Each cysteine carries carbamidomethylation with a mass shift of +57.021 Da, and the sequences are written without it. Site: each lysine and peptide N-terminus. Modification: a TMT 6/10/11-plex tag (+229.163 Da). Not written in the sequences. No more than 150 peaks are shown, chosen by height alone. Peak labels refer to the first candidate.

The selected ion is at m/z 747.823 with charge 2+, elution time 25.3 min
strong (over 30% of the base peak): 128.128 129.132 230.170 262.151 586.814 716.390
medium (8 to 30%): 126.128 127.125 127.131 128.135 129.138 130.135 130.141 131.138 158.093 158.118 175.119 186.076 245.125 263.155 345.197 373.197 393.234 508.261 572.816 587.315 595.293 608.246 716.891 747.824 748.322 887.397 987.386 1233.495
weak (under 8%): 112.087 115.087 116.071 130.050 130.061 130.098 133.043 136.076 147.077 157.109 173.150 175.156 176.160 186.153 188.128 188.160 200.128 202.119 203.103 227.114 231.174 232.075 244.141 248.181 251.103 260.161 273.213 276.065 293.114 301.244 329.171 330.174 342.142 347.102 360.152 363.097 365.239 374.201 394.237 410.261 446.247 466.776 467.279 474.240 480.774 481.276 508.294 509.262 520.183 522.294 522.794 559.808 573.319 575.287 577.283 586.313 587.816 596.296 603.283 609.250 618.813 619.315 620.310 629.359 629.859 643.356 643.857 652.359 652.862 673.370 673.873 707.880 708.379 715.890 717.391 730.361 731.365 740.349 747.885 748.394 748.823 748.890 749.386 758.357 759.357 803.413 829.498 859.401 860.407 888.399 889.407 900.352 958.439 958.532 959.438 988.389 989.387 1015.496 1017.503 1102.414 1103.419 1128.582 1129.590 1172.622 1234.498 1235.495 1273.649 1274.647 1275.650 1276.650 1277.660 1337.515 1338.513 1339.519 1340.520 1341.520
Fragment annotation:
m/z 175.119: y1
m/z 262.151: y2
m/z 608.246: y5
m/z 900.352: y7
m/z 987.386: y8
m/z 1102.414: y9
m/z 393.234: b1
m/z 508.261: b2
m/z 595.293: b3
m/z 758.357: b4
m/z 887.397: b5
m/z 958.439: b6
m/z 1233.495: b8
m/z 157.109: y1-H2O
m/z 158.093: y1-NH3
m/z 244.141: y2-H2O
m/z 245.125: y2-NH3
m/z 360.152: y3-NH3
m/z 520.183: y4-NH3
m/z 577.283: b3-H2O
m/z 740.349: b4-H2O
m/z 365.239: a1
m/z 730.361: a4
m/z 859.401: a5
m/z 747.824: p++
m/z 232.075: AC internal
m/z 251.103: SY internal
m/z 276.065: CD internal
m/z 293.114: YE internal
m/z 347.102: ACD internal
m/z 363.097: CDS internal
m/z 112.087: immonium R-NH3
m/z 133.043: immonium C(cam)
m/z 136.076: immonium Y
m/z 230.170: intact tag
m/z 126.128: reporter
m/z 127.125: reporter
m/z 127.131: reporter
m/z 128.128: reporter
m/z 128.135: reporter
m/z 129.132: reporter
m/z 129.138: reporter
m/z 130.135: reporter
m/z 130.141: reporter
m/z 131.138: reporter
m/z 231.174: intact tag 13C
m/z 263.155: y2 13C
m/z 394.237: b1 13C
m/z 509.262: b2 13C
m/z 596.296: b3 13C
m/z 609.250: y5 13C
m/z 731.365: a4 13C
m/z 748.322: p++ 13C
m/z 748.823: p++ 13C2
m/z 759.357: b4 13C
m/z 860.407: a5 13C
m/z 888.399: b5 13C
m/z 889.407: b5 13C2
m/z 959.438: b6 13C
m/z 988.389: y8 13C
m/z 989.387: y8 13C2
m/z 1103.419: y9 13C
m/z 1234.498: b8 13C
m/z 1235.495: b8 13C2
Best match: YDSYEACDSR [0.99]
PTMs: only the fixed ones | Calculated monoisotopic mass: 1493.6296 Da | Intensity explained: 65% | Protein match: A-kinase anchor protein 8-like (Akap8l, Q9R0L7) | Residues: 123-132 | Species: Mus musculus | Precursor neutral mass: 1493.631 Da

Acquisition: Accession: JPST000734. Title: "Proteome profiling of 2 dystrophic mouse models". Biological source: Mus musculus. Sample conditions: strain: C57BL/6 background; material: tibialis anterior muscle; health: mixed: healthy and Duchenne muscular dystrophy models; multiplexed genotypes: wild type, mdx, mdx52 (3 mice each); fraction: IEF fraction 13. Cleavage enzyme: trypsin. Data were collected with HCD fragmentation on Q Exactive.